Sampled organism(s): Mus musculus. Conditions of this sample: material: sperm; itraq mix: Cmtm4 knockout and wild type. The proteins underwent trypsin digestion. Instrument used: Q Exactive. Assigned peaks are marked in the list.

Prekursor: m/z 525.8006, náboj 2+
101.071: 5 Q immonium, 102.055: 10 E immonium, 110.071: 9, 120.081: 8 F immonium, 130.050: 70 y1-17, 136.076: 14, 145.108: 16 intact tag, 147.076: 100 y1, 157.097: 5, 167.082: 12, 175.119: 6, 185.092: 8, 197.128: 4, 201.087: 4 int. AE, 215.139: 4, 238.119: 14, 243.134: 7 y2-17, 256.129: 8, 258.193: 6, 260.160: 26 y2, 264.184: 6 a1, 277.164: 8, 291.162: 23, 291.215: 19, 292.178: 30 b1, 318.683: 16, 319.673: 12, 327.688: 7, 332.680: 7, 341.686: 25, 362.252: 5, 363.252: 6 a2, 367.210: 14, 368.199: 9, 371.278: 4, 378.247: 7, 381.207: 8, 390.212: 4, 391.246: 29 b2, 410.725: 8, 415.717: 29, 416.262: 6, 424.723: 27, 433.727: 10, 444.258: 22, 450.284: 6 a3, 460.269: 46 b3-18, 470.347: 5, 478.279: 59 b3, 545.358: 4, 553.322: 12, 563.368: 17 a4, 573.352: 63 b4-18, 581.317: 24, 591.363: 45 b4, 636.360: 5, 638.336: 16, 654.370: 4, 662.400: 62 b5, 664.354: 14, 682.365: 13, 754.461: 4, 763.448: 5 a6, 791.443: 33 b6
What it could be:
- [iTRAQ4plex]-FVSLAELQ - 99%
Calculated monoisotopic mass: 1049.5879 Da
Species: Mus musculus
Order not fixed by the main ion series: none